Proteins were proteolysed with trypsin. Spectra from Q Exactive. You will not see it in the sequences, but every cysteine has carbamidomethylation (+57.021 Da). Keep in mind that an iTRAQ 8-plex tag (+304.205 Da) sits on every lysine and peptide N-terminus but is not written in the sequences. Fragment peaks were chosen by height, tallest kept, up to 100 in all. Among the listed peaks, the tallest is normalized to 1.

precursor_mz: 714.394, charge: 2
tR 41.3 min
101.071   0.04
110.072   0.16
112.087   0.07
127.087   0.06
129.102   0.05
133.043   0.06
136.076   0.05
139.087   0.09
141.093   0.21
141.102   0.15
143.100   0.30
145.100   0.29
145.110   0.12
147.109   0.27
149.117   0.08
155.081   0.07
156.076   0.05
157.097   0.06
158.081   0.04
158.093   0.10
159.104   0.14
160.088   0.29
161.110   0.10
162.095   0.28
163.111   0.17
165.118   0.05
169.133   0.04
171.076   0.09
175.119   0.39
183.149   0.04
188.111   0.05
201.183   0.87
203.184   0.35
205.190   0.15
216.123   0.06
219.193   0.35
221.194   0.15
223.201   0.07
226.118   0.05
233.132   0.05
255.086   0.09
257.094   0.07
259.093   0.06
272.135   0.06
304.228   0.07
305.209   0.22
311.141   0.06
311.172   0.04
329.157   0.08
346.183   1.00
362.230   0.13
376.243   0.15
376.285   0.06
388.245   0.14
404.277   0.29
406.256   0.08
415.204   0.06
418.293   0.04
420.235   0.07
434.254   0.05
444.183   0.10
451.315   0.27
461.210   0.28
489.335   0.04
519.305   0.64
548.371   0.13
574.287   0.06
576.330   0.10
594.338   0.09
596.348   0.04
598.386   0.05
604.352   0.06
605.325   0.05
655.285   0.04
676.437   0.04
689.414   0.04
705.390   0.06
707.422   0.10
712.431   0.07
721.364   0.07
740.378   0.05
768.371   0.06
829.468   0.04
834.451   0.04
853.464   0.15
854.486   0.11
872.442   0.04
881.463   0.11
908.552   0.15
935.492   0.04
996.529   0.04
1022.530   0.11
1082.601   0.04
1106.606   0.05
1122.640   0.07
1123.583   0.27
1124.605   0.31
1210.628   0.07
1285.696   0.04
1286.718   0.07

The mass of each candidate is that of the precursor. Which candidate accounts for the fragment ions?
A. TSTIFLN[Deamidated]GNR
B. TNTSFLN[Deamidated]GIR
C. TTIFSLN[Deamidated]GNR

Answer: A

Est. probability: 99%
Ions assigned: immonium R-NH3 (112.09), y1-NH3 (158.09), y1 (175.12), y2-NH3 (272.14), intact tag (305.21), y3-NH3 (329.16), y3 (346.18), b1 (406.26), y4-NH3 (444.18), y4 (461.21), y5 (574.29), b3-H2O (576.33), b3 (594.34), b4-H2O (689.41), prec-H2O++ (705.39), b4 (707.42), y6 (721.36), y7 (834.45), b5 (854.49), y8 (935.49), y9 (1022.53), b7 (1082.60)